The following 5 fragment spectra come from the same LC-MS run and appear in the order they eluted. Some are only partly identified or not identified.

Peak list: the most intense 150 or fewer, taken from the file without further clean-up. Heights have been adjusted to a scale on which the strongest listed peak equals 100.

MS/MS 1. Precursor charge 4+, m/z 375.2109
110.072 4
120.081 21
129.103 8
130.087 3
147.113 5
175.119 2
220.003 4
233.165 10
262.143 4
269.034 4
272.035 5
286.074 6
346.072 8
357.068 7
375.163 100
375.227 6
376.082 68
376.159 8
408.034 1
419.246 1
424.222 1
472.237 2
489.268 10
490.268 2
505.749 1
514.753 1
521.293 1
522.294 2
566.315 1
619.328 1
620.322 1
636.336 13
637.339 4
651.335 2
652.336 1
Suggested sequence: none found

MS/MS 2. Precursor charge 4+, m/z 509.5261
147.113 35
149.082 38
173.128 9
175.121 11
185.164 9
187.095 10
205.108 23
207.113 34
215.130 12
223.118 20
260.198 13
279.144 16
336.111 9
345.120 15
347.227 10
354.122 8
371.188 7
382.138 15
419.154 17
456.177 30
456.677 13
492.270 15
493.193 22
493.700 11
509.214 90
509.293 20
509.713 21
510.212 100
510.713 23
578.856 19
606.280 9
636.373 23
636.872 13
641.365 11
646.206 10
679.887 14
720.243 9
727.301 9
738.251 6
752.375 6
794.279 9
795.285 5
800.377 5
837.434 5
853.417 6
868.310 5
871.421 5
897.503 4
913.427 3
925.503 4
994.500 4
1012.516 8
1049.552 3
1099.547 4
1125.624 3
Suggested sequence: AYKENASDALDRGVVVSIK (confidence 0.90)
Monoisotopic mass: 2034.0746 Da; Explained intensity: 20%; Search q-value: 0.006; Species: Plasmodium falciparum; Order taken from the database: A1-N5, A9-V16
Peak labels: y1 147.11, a2 207.11, y12++ 636.37, y11++ 578.86, y13++ 679.89, y2 260.20, y12++ M+1 636.87, y3 347.23, b5 606.28

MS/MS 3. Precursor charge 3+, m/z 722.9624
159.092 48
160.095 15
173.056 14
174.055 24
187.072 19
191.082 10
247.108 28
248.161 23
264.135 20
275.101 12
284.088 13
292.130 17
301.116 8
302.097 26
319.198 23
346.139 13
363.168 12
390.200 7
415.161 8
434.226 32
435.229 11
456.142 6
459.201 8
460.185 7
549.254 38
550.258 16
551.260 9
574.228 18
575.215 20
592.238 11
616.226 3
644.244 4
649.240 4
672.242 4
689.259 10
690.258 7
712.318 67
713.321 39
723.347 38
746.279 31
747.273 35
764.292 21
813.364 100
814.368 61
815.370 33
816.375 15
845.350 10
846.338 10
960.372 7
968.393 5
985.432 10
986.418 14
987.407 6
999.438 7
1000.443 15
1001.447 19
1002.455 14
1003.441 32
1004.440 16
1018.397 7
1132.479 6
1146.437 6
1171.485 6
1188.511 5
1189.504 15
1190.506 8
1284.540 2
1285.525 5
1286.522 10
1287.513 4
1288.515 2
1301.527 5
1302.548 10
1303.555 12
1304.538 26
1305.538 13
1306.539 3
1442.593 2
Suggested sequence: no peptide assigned

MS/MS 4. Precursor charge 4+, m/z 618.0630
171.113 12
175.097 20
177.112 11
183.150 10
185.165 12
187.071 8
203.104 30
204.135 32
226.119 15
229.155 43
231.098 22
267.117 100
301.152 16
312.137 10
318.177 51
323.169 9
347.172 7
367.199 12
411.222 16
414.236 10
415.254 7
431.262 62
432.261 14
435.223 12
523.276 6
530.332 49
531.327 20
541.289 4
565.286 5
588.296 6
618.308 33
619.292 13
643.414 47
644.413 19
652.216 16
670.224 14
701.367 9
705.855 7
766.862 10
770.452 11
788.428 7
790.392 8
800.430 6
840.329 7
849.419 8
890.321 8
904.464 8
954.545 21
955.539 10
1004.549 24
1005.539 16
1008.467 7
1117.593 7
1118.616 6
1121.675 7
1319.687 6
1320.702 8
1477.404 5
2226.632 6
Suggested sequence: no peptide assigned

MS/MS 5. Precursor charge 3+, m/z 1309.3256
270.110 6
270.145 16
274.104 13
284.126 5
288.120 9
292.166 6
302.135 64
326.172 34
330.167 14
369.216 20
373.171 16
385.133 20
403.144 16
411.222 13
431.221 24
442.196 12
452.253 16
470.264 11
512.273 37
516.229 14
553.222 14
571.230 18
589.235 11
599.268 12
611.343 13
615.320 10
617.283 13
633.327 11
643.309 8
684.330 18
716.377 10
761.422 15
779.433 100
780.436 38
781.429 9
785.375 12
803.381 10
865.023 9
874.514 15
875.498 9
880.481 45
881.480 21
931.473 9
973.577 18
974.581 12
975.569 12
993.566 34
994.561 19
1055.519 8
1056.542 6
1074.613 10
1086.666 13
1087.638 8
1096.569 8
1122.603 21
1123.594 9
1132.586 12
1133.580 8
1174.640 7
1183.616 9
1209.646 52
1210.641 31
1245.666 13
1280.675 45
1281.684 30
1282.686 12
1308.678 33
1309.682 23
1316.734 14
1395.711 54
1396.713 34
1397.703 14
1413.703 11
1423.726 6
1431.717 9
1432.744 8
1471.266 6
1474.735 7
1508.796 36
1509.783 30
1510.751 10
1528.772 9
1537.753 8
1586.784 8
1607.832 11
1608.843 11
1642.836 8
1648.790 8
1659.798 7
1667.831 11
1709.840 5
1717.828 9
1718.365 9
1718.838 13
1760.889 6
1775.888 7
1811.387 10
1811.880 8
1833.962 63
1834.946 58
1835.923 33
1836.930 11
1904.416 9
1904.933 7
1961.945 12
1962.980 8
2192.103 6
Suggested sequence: unidentified

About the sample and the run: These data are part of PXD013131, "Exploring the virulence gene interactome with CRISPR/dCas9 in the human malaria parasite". Sample species: Plasmodium falciparum 3D7. Protein cleavage by trypsin. Fragment spectra were generated by HCD and measured on Q Exactive HF-X.